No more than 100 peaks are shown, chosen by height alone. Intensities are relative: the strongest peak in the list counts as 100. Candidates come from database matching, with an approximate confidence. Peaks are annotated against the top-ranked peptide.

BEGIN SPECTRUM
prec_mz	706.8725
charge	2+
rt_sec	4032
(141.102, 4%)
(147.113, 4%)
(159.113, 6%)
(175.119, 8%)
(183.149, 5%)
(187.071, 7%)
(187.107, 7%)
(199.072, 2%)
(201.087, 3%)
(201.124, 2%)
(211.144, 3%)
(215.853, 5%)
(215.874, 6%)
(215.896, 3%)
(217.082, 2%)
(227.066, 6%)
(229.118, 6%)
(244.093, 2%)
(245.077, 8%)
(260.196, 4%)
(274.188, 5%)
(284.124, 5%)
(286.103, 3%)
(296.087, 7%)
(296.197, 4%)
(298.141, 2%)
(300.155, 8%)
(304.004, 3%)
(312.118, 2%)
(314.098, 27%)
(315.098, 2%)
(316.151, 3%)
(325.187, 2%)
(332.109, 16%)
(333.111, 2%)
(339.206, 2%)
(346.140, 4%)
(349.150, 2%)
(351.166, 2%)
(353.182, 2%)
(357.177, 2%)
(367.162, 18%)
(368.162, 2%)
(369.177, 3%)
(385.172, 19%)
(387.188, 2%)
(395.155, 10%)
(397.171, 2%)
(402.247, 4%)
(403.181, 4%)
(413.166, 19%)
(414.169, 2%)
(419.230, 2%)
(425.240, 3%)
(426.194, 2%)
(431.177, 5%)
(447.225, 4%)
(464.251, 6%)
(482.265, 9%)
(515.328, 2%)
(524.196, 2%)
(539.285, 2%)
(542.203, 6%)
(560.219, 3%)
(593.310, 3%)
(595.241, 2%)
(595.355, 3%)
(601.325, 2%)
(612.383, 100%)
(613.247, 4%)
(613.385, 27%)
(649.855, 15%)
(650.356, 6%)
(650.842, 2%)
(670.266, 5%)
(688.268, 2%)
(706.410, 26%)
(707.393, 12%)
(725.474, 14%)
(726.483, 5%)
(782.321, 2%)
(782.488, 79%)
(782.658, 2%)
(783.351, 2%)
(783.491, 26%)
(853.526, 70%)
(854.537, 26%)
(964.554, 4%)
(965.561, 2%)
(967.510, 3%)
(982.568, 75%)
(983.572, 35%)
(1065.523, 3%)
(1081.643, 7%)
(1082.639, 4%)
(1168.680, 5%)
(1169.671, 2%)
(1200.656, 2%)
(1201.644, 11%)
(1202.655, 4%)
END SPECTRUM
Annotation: int. SV-CO at 159.11; y1+ at 175.12; int. LP-CO at 183.15; int. SV at 187.11; int. EA at 201.09; int. VE-CO at 201.12; int. LP at 211.14; a2+ at 217.08; b2-H2O+ at 227.07; int. VE at 229.12; b2+ at 245.08; y2+ at 274.19; int. SVE-H2O at 298.14; int. VEA at 300.16; b3-H2O+ at 314.10; b3-H2O+ 13C at 315.10; int. SVE at 316.15; b3+ at 332.11; b3+ 13C at 333.11; int. PLQ at 339.21; int. VEAG at 357.18; int. SVEA at 387.19; y3+ at 402.25; a4+ at 403.18; b4-H2O+ at 413.17; b4-H2O+ 13C at 414.17; b4+ at 431.18; y4+ at 515.33; b5+ at 560.22; y5-NH3+ at 595.36; y5+ at 612.38; b6-H2O+ at 613.25; y5+ 13C at 613.39; b7-H2O+ at 670.27; y6+ at 725.47; y6+ 13C at 726.48; y7+ at 782.49; b8-H2O+ at 783.35; y7+ 13C at 783.49; y8+ at 853.53; y8+ 13C at 854.54; y9-H2O+ at 964.55; y9-H2O+ 13C at 965.56; y9+ at 982.57; y9+ 13C at 983.57; y10+ at 1081.64; y10+ 13C at 1082.64; y11+ at 1168.68
Matches:
1. EDSVEAGLPLQVR (confidence 0.99)
Mods: none
Formula: C60H101N17O22
Mass error: -0.2 ppm
Share of listed intensity explained: 72%
Bond coverage: 11 of 12
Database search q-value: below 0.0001
Species: Bos taurus
Measured neutral mass: 1411.730 Da
Stretches of unproven order: E1-D2

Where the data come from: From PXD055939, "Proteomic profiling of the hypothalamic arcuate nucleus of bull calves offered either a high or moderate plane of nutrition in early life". The sample is from Bos taurus. The sample: material: hypothalamic arcuate nucleus. Digested with trypsin. The measurements used Q Exactive HF as the mass spectrometer and HCD for fragmentation.